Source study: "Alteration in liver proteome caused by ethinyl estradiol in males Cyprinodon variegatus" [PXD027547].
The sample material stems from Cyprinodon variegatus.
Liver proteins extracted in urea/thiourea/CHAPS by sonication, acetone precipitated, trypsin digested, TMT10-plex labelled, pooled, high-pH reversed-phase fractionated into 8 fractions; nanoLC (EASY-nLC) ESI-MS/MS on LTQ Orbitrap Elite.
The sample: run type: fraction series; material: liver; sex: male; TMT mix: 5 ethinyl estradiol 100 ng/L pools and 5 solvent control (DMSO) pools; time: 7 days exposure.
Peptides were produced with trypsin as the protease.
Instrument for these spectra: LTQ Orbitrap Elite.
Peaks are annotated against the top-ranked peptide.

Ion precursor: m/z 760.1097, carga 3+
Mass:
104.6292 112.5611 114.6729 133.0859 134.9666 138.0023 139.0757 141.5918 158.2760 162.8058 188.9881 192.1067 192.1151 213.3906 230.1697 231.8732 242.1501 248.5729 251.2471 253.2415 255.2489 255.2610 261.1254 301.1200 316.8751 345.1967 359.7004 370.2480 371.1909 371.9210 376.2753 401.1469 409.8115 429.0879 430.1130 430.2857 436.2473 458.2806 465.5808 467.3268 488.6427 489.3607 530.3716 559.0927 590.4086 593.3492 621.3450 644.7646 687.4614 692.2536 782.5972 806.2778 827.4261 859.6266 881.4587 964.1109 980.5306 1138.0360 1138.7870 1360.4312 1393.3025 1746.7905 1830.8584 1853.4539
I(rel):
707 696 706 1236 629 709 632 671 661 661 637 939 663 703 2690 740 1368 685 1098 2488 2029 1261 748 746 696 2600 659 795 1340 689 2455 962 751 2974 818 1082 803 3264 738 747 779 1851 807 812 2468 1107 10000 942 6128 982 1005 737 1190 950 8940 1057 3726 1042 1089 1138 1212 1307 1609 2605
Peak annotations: 621.3450 -> b3, 881.4587 -> b5, 687.4614 -> y4, 980.5306 -> b6, 458.2806 -> b2, 230.1697 -> cleaved tag, 345.1967 -> b1, 590.4086 -> y3, 376.2753 -> y1, 489.3607 -> y2, 242.1501 -> internal-IQ, 371.1909 -> internal-IQE, 593.3492 -> y8++, 430.2857 -> a2, 261.1254 -> internal-YP
Sequences that fit:
1. (tmt)-DIYPYVIQELQPTLK(tmt)	confident
Elemental formula: C102[13C]8H174N20[15N]2O29
Matched intensity: 50%
Measured neutral mass: 2277.307 Da
Residues the ladder does not order: P4-Y5, Q8-Q11